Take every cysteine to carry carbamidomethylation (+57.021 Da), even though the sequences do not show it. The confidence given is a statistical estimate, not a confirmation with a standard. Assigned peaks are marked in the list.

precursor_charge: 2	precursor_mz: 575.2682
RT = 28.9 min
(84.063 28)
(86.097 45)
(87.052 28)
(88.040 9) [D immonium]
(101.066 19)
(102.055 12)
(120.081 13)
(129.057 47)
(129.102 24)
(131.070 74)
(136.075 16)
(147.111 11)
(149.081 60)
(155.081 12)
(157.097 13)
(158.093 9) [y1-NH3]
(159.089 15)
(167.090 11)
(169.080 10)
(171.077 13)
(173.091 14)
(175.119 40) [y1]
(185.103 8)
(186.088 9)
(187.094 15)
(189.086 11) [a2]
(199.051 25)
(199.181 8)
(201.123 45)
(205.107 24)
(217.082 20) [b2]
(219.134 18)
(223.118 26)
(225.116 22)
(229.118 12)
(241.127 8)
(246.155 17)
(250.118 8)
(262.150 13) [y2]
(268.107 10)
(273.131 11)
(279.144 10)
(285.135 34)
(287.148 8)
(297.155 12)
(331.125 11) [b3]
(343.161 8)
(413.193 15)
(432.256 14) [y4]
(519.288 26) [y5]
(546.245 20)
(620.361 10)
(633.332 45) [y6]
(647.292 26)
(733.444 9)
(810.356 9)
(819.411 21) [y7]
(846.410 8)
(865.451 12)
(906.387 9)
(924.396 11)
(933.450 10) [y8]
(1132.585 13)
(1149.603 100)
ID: TDNWNSAVSR
Estimated probability: 99%
Next best: none close
Mods: none | Molecular formula: C47H72N16O18 | Mass error: +0.7 ppm | Intensity explained: 18% | Observed mass: 1148.522 Da | Residues whose order the peaks leave open: T1-D2, A7-V8

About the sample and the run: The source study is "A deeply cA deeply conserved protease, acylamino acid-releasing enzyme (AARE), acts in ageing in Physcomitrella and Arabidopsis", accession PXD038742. Conditions of this sample: organism: Physcomitrella patens. The digest was prepared with trypsin. MS/MS acquired on Q Exactive.